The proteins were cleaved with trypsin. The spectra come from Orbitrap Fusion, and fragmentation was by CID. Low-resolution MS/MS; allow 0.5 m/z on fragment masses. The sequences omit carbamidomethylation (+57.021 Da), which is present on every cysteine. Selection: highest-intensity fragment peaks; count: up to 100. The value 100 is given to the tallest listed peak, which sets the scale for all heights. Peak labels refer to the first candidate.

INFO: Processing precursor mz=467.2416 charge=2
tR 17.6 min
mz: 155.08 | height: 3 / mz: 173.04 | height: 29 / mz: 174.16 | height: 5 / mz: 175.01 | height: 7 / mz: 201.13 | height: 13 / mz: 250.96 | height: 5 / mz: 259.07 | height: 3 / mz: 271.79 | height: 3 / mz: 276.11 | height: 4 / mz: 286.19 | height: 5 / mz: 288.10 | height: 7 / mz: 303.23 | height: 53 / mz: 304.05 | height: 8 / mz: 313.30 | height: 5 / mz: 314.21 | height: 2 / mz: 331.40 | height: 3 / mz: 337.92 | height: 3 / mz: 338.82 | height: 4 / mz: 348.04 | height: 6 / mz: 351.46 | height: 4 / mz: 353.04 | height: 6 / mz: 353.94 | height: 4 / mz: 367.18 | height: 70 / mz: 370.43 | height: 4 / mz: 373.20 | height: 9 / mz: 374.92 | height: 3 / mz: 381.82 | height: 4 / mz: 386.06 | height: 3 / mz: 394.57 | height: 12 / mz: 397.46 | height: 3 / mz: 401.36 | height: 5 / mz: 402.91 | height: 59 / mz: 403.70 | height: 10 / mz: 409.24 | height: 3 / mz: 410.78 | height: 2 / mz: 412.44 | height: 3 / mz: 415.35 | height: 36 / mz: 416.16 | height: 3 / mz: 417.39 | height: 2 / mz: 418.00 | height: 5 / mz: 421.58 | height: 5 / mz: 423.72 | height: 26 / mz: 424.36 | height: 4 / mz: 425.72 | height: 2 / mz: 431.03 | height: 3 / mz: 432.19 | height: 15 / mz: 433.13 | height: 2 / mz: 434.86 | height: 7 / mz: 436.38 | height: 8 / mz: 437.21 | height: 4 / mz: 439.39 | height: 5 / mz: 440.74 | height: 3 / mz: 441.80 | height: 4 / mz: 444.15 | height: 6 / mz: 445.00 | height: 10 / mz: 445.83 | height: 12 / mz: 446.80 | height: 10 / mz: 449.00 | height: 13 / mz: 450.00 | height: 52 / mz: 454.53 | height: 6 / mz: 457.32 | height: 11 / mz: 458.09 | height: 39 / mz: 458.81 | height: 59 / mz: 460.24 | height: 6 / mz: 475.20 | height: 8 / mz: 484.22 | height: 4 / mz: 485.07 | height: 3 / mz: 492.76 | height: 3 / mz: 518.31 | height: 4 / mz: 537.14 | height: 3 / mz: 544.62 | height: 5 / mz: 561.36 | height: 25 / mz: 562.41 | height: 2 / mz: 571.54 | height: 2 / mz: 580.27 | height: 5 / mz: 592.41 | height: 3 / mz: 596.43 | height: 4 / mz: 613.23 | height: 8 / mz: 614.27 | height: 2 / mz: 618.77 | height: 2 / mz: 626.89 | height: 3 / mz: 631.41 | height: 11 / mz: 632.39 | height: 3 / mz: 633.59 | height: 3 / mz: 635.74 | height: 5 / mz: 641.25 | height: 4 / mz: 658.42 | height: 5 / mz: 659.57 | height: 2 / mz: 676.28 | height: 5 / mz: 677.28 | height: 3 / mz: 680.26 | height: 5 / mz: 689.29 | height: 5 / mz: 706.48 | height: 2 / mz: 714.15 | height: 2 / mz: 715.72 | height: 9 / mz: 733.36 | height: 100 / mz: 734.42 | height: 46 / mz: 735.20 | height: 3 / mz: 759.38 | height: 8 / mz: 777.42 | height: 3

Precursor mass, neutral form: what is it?
Take the m/z, subtract 1.00728, multiply what remains by 2, and you get 932.469 Da.

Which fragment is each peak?
173.04 -> a2 | 201.13 -> b2 | 286.19 -> y2-NH3 | 303.23 -> y2 | 367.18 -> y6++ | 373.20 -> b4 | 423.72 -> y7++ | 432.19 -> y3 | 433.13 -> y3 iso1 | 458.09 -> parent-H2O++ | 484.22 -> b5-H2O | 561.36 -> y4 | 562.41 -> y4 iso1 | 613.23 -> b6-H2O | 614.27 -> b6-H2O iso1 | 631.41 -> b6 | 632.39 -> b6 iso1 | 733.36 -> y6 | 734.42 -> y6 iso1 | 759.38 -> b7

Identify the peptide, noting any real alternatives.
SLGDEEKR [0.99]

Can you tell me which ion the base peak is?
Assignment for m/z 733.36: y6, i.e. the last 6 residues (GDEEKR), charge 1+.

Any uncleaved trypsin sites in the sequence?
The sequence shows 1: after K7.

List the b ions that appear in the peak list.
b2, b4, b6 and b7.